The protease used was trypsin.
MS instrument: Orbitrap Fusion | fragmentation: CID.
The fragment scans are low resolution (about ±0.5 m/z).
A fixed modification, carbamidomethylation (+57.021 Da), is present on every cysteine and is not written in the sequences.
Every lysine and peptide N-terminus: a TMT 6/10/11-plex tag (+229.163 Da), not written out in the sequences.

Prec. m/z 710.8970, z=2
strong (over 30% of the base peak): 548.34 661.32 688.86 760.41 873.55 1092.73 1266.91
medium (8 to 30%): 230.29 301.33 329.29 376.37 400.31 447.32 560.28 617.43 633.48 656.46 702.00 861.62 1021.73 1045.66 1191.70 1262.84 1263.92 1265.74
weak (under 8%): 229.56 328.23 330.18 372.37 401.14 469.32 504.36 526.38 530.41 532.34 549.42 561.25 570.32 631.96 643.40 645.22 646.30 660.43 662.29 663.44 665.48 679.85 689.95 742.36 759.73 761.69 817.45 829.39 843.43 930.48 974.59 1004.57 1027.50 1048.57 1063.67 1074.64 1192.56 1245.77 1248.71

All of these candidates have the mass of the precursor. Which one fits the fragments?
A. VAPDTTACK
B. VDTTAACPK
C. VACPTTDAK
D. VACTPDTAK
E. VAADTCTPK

D fits best. Matched fragment ions of the b and y series: 6 for A, 6 for B, 11 for C, 15 for D and 6 for E.

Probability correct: 0.99
Fragment annotation:
mz,ion
548.34,y3+
873.55,b6+
760.41,y5+
1092.73,y8+
661.32,b4+
329.29,b1+
560.28,b3+
1021.73,y7+
702.00,prec-H2O++
861.62,y6+
400.31,b2+
376.37,y1+
633.48,a4+
301.33,a1+
1045.66,b8+
447.32,y2+
532.34,a3+
974.59,b7+
663.44,y4+
549.42,y3+ iso1
1004.57,y7-NH3+
372.37,a2+
643.40,b4-H2O+
662.29,b4+ iso1
843.43,y6-H2O+
742.36,y5-H2O+
561.25,b3+ iso1
1074.64,y8-H2O+
530.41,y3-H2O+
1027.50,b8-H2O+
401.14,b2+ iso1